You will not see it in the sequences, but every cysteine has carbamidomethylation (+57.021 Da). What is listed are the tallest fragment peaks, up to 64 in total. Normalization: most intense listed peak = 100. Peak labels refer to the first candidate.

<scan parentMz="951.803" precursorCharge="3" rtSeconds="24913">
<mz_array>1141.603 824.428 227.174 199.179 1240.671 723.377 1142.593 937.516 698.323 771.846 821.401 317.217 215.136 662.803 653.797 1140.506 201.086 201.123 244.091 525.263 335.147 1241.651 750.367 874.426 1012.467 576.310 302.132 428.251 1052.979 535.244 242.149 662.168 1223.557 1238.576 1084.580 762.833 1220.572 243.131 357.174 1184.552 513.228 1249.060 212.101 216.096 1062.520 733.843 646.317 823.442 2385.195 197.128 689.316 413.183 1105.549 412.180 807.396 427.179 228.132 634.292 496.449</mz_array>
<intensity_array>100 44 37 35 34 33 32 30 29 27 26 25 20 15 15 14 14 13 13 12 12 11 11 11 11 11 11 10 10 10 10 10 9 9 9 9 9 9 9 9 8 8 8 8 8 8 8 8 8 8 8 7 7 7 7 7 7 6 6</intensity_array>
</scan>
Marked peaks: 317.217 y3, 576.310 y5, 723.377 y6, 824.428 y7, 937.516 y8, 1084.580 y9, 1141.603 y10, 1240.671 y11, 1012.467 b9, 535.244 b10^2, 1140.506 b11, 771.846 b15^2, 428.251 y4-NH3, 807.396 y7-NH3, 1223.557 b12-H2O, 662.803 b13-H2O^2, 698.323 b14-H2O^2, 762.833 b15-H2O^2, 197.128 int(IT-H2O), 201.086 int(AE), 215.136 int(IT), 228.132 int(AVG), 243.131 int(EL), 302.132 int(TAE), 357.174 int(VEGA)
Peptide call: TELESHSVEGATTAEAVGFITFMQGLK - 85% / another sequence or form - 15%
Theoretical neutral mass: 2852.3902 Da | Matched intensity: 55% | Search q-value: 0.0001 | From protein: Dynein heavy chain, cytosolic (TRIADDRAFT_24890, B3RXD8) | Position in protein: 1159-1185

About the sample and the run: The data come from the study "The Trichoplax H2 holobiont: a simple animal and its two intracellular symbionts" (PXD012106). The sample was taken from Trichoplax sp. H2. Recorded for this sample: material: whole animals. Enzyme: trypsin. How were the spectra acquired? On Q Exactive, using HCD.